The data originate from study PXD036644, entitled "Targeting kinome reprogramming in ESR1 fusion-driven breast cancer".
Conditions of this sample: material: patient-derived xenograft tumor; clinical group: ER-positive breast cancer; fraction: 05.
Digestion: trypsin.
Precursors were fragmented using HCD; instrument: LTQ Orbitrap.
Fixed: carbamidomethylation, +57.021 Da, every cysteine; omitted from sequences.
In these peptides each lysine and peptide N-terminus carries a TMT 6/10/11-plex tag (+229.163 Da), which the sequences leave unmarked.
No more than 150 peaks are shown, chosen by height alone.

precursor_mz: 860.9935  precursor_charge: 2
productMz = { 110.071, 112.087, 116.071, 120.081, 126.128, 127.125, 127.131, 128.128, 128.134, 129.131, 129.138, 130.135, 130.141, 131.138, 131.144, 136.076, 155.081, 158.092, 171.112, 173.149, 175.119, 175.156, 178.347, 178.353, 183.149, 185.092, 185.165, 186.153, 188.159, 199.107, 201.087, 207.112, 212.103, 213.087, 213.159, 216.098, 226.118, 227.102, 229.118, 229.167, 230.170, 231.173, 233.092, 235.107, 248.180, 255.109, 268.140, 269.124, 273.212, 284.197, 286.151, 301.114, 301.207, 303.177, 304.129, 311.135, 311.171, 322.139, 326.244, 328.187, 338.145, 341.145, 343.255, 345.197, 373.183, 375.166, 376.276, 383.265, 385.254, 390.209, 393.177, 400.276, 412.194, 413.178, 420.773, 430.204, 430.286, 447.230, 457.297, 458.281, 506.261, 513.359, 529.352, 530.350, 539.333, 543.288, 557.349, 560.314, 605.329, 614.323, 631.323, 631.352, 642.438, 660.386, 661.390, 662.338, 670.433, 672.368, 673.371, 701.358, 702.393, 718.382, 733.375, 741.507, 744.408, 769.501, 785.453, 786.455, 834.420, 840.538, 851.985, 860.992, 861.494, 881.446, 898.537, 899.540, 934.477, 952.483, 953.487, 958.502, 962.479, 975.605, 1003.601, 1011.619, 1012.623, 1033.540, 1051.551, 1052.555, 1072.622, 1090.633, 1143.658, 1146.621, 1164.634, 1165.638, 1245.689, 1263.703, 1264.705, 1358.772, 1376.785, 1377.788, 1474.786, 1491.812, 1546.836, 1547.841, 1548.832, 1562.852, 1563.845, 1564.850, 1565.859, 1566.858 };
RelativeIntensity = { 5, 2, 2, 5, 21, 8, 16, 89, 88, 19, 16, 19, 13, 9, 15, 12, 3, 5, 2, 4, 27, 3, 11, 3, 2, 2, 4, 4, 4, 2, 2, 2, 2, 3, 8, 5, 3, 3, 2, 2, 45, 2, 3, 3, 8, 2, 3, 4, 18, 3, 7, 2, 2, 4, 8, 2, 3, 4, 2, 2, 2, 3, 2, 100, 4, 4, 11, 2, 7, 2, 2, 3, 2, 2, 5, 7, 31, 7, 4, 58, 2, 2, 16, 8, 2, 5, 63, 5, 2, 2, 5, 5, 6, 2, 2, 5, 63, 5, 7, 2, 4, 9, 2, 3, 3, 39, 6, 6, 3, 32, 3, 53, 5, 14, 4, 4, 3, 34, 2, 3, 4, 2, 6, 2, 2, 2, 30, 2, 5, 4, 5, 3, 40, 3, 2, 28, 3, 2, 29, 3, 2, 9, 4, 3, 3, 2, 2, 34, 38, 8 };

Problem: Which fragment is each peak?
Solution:
| m/z | ion |
|---|---|
| 175.119 | y1 |
| 303.177 | y2 |
| 390.209 | y3 |
| 447.230 | y4 |
| 560.314 | y5 |
| 631.352 | y6 |
| 718.382 | y7 |
| 881.446 | y8 |
| 952.483 | y9 |
| 1051.551 | y10 |
| 1164.634 | y11 |
| 1263.703 | y12 |
| 1376.785 | y13 |
| 345.197 | b1 |
| 458.281 | b2 |
| 557.349 | b3 |
| 670.433 | b4 |
| 769.501 | b5 |
| 840.538 | b6 |
| 1003.601 | b7 |
| 1090.633 | b8 |
| 158.092 | y1-NH3 |
| 286.151 | y2-NH3 |
| 373.183 | y3-NH3 |
| 430.204 | y4-NH3 |
| 543.288 | y5-NH3 |
| 614.323 | y6-NH3 |
| 701.358 | y7-NH3 |
| 934.477 | y9-H2O |
| 1033.540 | y10-H2O |
| 1146.621 | y11-H2O |
| 1245.689 | y12-H2O |
| 1358.772 | y13-H2O |
| 539.333 | b3-H2O |
| 1072.622 | b8-H2O |
| 1143.658 | b9-H2O |
| 430.286 | a2 |
| 529.352 | a3 |
| 642.438 | a4 |
| 741.507 | a5 |
| 975.605 | a7 |
| 851.985 | precursor-H2O²⁺ |
| 860.992 | precursor²⁺ |
| 171.112 | int(VA) |
| 185.165 | int(IV-CO) |
| 207.112 | int(AY-CO) |
| 213.159 | int(IV) |
| 216.098 | int(SQ) |
| 235.107 | int(AY) |
| 284.197 | int(LVA) |
| 304.129 | int(AYS-H2O) |
| 322.139 | int(AYS) |
| 326.244 | int(IVL) |
| 383.265 | int(VLVA) |
| 393.177 | int(AYSA) |
| 112.087 | immonium R-NH3 |
| 136.076 | immonium Y |
| 230.170 | whole tag |
| 126.128 | tag reporter |
| 127.125 | tag reporter |
| 127.131 | tag reporter |
| 128.128 | tag reporter |
| 128.134 | tag reporter |
| 129.131 | tag reporter |
| 129.138 | tag reporter |
| 130.135 | tag reporter |
| 130.141 | tag reporter |
| 131.138 | tag reporter |
| 131.144 | tag reporter |
| 231.173 | whole tag iso1 |
| 861.494 | precursor²⁺ iso1 |
| 953.487 | y9 iso1 |
| 1052.555 | y10 iso1 |
| 1165.638 | y11 iso1 |
| 1264.705 | y12 iso1 |
| 1377.788 | y13 iso1 |

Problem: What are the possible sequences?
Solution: DIVLVAYSALGSQR, probability 99%
Another precursor seems to contribute: SGLGELILPENEPGSSIMPGK [z=3] - y1 376.276, y3 530.350, y4 661.390, b5 673.371, b6 786.455, b7 899.540, b8 1012.623